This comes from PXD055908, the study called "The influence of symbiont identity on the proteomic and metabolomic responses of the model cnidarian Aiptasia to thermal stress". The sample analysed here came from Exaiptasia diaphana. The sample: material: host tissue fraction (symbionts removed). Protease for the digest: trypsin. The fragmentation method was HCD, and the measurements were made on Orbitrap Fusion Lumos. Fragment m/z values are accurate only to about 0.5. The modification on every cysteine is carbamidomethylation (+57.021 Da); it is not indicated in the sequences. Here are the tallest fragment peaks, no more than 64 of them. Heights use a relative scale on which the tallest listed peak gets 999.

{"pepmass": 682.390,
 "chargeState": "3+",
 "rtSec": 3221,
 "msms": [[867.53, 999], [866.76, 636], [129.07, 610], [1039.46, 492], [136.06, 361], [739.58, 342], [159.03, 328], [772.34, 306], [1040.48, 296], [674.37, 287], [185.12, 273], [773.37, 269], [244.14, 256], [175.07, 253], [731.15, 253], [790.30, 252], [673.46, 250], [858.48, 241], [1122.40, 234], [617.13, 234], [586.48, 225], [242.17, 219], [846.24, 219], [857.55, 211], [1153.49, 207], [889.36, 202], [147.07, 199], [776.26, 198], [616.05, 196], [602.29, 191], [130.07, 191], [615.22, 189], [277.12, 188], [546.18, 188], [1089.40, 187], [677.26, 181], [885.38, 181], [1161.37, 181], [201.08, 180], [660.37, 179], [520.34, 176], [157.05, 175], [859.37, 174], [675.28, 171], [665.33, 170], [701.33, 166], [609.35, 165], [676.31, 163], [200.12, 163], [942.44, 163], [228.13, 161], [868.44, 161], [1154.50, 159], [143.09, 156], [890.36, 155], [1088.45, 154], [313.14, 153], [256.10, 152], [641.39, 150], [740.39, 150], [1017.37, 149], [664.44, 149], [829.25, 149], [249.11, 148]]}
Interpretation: LAQPGTPVKNPGLGLQAVER [99%]
Mods: none | Molecular formula: C90H153N27O27 | Monoisotopic mass: 2044.1429 Da | Intensity explained: 30% | Bonds covered: 13 of 19 | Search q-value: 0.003 | Species: Exaiptasia diaphana | Order not fixed by the main ion series: L1-A2, G5-T6, G14-L15, Q16-E19
Ions assigned: a2 or y1-H2O 157.05 | y1 175.07 | b2 185.12 | b3 313.14 | y10²⁺ 520.34 | y16³⁺ 546.18 | y5 602.29 | y12²⁺ 641.39 | b7 665.33 | y14²⁺ 739.58 | y7 772.34 | y17²⁺ 866.76 | y8 885.38 | y9 942.44 | y10 1039.46 | y10 iso1 1040.48 | y11 1153.49 | y11 iso1 1154.50